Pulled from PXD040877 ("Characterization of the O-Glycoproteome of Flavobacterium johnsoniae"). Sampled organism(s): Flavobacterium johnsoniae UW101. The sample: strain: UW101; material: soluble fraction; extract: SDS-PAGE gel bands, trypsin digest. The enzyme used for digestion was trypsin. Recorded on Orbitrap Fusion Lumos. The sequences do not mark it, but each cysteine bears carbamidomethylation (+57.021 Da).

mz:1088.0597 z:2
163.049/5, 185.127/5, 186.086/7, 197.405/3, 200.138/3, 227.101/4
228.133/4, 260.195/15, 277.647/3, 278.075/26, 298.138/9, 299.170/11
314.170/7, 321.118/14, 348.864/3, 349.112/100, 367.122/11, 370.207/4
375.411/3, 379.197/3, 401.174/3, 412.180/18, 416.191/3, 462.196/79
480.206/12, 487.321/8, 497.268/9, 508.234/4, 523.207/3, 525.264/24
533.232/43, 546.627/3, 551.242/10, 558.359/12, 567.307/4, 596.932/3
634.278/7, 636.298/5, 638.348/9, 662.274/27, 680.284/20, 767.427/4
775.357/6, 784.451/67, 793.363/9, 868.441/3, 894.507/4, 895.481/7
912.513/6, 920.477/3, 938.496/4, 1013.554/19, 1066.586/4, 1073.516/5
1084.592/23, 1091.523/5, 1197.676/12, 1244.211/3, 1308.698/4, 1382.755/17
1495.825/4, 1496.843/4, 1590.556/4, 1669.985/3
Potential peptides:
1) TGDALAELGQLATQPEANIIK + a sodium ion in place of a proton (+21.982 Da) (site open) (prob. 0.90)
Source protein: Isocitrate dehydrogenase [NADP] (Fjoh_2181, A5FHV4) | Location: 63-83 | Species: Flavobacterium johnsoniae | Neutral mass: 2174.105 Da
Fragment ions: {"185.127": "int(AL)", "186.086": "int(GQ)", "200.138": "int(NI-CO)", "227.101": "int(PE)", "228.133": "int(NI)", "260.195": "y2", "278.075": "b3-H2O", "298.138": "int(PEA)", "299.170": "int(LGQ)", "314.170": "int(LAE)", "349.112": "b4-H2O", "367.122": "b4", "370.207": "int(GQLA)", "412.180": "int(PEAN)", "462.196": "b5-H2O", "480.206": "b5", "487.321": "y4", "525.264": "int(PEANI)", "533.232": "b6-H2O", "551.242": "b6", "558.359": "y5", "638.348": "int(PEANII)", "662.274": "b7-H2O", "680.284": "b7", "767.427": "y7-NH3", "775.357": "b8-H2O", "784.451": "y7", "793.363": "b8", "894.507": "y8-H2O", "895.481": "y8-NH3", "912.513": "y8", "1013.554": "y9", "1066.586": "y10-H2O", "1073.516": "b11-H2O", "1084.592": "y10", "1091.523": "b11", "1197.676": "y11", "1308.698": "y12-NH3", "1382.755": "y13", "1495.825": "y14"}